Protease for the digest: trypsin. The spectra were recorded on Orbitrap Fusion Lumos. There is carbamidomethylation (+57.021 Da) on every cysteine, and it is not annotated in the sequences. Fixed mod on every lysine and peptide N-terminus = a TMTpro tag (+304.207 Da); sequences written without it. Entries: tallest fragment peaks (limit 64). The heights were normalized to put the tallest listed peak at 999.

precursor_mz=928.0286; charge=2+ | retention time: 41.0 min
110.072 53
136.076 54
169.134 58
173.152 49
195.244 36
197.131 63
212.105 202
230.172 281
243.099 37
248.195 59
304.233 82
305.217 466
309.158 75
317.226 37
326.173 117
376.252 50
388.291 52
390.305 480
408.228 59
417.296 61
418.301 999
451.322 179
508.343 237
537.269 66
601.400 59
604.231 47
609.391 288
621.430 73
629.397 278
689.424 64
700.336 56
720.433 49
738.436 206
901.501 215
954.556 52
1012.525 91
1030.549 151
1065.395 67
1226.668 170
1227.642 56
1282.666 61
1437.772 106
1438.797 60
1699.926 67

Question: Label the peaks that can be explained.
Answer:
| m/z | ion |
|---|---|
| 418.301 | b1 |
| 390.305 | a1 |
| 305.217 | cleaved tag |
| 609.391 | y3 |
| 629.397 | b3 |
| 508.343 | y2 |
| 901.501 | y5 |
| 738.436 | y4 |
| 212.105 | PN internal |
| 451.322 | y1 |
| 1226.668 | y8 |
| 1030.549 | y6 |
| 326.173 | PVE internal |
| 1437.772 | y10 |
| 1012.525 | y6-H2O |
| 309.158 | PNP internal |
| 537.269 | PNPVE internal |
| 197.131 | PV internal |
| 408.228 | PNPV internal |
| 601.400 | a3 |
| 169.134 | PV-CO internal |
| 700.336 | PNPVEY internal |
| 136.076 | imm Y |
| 954.556 | b6 |
| 720.433 | y4-H2O |

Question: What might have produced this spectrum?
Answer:
#1 LPNPVEYETGK: confident

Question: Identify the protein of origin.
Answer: BMP/retinoic acid-inducible neural-specific protein 2 (Brinp2, Q6DFY8), residues 770 to 780.

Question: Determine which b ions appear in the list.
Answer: b1, b3 and b6.

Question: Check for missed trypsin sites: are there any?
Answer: No site was missed.

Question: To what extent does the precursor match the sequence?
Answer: The computed m/z is 928.0265; the error is therefore +2.3 ppm.